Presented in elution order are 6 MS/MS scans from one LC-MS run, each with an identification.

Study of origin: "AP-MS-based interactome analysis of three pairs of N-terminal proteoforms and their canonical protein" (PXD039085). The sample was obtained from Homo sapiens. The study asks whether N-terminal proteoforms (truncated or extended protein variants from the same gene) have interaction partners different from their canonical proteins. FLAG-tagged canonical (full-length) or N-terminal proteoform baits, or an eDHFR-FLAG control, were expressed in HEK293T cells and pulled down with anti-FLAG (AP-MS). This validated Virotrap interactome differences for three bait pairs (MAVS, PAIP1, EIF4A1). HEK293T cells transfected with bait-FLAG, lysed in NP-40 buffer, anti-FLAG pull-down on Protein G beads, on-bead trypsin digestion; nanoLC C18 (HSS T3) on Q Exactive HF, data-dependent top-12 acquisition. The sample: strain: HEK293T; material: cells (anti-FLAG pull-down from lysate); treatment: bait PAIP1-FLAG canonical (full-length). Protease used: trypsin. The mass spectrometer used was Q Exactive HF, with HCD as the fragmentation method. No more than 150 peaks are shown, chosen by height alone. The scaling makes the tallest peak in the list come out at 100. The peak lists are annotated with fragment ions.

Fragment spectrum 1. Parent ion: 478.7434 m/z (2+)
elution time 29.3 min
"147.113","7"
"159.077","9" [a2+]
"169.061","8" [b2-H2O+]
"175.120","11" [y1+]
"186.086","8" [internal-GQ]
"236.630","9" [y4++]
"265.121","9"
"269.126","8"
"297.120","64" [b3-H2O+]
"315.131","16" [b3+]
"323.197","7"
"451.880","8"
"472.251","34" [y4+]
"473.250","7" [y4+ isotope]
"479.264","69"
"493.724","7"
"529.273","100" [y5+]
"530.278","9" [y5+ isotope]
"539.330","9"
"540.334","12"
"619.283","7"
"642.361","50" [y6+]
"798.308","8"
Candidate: EGQLGPAER
Estimated confidence: 0.99

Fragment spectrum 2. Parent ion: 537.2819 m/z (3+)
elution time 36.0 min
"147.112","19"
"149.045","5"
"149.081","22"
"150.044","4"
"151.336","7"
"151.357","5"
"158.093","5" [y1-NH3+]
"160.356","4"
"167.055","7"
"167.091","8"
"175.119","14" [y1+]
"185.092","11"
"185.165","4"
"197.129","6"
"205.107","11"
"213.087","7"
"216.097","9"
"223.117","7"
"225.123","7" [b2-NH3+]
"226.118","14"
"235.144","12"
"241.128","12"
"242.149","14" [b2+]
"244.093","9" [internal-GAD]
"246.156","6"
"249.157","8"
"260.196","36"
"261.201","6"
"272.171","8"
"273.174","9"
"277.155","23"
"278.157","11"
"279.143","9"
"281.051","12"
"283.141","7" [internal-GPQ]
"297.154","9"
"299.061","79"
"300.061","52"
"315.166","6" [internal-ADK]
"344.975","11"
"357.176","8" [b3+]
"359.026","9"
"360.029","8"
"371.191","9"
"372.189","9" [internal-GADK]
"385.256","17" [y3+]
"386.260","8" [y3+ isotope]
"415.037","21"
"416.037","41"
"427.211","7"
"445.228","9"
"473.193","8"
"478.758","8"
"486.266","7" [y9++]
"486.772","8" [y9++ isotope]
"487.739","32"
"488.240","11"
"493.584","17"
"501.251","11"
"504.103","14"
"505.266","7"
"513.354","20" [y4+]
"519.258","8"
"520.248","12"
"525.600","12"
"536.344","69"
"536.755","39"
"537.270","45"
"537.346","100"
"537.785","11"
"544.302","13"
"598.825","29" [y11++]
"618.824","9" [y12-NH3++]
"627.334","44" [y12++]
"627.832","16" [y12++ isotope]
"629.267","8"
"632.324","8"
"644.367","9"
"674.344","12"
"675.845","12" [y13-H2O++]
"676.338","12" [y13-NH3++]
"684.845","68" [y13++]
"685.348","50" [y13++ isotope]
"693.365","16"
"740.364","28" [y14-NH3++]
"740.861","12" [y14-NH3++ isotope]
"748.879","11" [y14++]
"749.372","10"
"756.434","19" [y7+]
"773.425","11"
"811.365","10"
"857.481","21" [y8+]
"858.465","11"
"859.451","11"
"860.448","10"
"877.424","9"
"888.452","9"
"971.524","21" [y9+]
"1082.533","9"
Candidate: IQDGPQNTGADKPLR
Estimated confidence: 0.99

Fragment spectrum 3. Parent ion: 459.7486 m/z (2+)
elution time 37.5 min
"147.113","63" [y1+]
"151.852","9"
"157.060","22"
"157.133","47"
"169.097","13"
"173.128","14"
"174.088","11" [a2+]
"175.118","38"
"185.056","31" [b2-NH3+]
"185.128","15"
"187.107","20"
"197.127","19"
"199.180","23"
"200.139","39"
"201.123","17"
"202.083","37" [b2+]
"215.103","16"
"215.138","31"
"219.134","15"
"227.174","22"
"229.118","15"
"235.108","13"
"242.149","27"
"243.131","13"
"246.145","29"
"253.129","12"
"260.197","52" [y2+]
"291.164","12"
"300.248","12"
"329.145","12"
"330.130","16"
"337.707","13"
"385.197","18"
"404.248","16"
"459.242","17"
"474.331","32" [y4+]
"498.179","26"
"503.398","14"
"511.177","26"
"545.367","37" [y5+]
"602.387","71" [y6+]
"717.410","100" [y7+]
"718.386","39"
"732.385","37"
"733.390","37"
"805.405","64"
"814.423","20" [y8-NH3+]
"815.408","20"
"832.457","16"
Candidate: SNDGATILK
Estimated confidence: 0.99

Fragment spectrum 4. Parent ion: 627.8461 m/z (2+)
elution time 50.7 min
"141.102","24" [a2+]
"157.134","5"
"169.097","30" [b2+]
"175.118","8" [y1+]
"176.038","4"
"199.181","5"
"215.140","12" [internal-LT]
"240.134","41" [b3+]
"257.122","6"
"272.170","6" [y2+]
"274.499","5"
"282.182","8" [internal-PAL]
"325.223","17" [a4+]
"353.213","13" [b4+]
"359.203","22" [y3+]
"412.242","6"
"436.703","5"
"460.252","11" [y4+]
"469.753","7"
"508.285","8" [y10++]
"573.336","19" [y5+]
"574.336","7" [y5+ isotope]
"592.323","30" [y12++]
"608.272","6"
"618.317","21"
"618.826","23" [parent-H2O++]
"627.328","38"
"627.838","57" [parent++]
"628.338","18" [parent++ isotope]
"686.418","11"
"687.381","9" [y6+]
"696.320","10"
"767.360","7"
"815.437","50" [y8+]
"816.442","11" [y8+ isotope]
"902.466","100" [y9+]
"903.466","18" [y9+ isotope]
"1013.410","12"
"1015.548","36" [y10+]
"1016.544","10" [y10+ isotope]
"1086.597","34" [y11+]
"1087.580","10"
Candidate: APALSGANLTSPR
Estimated confidence: 0.99

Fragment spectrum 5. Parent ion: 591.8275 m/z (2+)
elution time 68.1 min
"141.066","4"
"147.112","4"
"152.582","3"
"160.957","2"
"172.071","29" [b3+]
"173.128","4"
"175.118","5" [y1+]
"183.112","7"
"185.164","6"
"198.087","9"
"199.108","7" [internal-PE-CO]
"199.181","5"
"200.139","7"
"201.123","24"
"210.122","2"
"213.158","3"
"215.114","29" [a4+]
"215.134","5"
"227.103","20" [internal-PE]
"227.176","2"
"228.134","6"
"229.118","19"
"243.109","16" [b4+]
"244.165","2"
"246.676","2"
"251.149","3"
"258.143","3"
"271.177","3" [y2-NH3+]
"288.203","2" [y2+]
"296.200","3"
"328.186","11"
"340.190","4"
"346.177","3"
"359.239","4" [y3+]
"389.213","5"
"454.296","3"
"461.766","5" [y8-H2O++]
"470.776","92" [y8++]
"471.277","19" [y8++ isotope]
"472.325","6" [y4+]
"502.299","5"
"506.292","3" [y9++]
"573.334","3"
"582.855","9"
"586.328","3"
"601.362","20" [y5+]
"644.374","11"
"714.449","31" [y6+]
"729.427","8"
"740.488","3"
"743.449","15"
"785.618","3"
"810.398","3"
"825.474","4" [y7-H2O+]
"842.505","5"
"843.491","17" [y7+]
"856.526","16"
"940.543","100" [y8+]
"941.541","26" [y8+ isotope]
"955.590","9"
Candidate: GGGAPEIELALR
Estimated confidence: 0.99

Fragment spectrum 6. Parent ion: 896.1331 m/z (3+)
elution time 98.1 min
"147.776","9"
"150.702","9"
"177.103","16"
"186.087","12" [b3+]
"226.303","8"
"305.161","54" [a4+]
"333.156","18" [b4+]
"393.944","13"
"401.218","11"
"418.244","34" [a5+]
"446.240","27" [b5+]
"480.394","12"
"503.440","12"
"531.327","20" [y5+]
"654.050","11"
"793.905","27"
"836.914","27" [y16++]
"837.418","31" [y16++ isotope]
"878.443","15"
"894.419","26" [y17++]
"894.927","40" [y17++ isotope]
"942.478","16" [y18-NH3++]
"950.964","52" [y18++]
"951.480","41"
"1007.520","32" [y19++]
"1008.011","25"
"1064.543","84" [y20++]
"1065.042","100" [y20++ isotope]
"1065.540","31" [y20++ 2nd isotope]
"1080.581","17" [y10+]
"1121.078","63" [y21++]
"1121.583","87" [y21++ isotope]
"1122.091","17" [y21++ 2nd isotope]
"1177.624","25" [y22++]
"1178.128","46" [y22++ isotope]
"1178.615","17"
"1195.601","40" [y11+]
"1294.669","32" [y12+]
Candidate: GAGFLINLIDSPGHVDFSSEVTAALR
Estimated confidence: 0.90